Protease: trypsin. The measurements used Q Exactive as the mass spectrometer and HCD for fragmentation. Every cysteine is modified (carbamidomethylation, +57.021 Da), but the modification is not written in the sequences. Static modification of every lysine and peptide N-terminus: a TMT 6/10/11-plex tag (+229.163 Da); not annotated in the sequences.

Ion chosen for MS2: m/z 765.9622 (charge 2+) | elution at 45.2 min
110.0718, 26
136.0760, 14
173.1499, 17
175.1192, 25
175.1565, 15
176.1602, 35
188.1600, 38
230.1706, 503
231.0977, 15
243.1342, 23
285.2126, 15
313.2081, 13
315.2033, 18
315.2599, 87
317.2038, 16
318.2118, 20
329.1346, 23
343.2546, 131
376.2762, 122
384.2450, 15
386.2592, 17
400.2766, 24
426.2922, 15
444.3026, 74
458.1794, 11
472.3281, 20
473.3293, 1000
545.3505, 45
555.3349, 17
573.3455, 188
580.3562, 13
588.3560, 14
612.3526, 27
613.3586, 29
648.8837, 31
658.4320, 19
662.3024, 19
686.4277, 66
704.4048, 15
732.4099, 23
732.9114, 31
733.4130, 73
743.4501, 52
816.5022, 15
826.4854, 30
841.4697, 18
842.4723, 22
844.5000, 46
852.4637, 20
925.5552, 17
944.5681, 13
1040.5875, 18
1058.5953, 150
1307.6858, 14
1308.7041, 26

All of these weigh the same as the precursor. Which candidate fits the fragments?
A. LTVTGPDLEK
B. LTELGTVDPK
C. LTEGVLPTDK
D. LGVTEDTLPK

(B)
Matched b and y fragment ions: 3 for A, 10 for B, 4 for C and 5 for D.

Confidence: near certain
Annotated peaks: 230.1706 -> intact tag, 231.0977 -> int(TE), 243.1342 -> int(EL), 315.2599 -> a1, 343.2546 -> b1, 376.2762 -> y1, 426.2922 -> b2-18, 444.3026 -> b2, 473.3293 -> y2, 545.3505 -> a3, 555.3349 -> b3-18, 573.3455 -> b3, 588.3560 -> y3, 658.4320 -> a4, 686.4277 -> b4, 743.4501 -> b5, 816.5022 -> a6, 826.4854 -> b6-18, 844.5000 -> b6, 925.5552 -> b7-18, 1040.5875 -> b8-18, 1058.5953 -> b8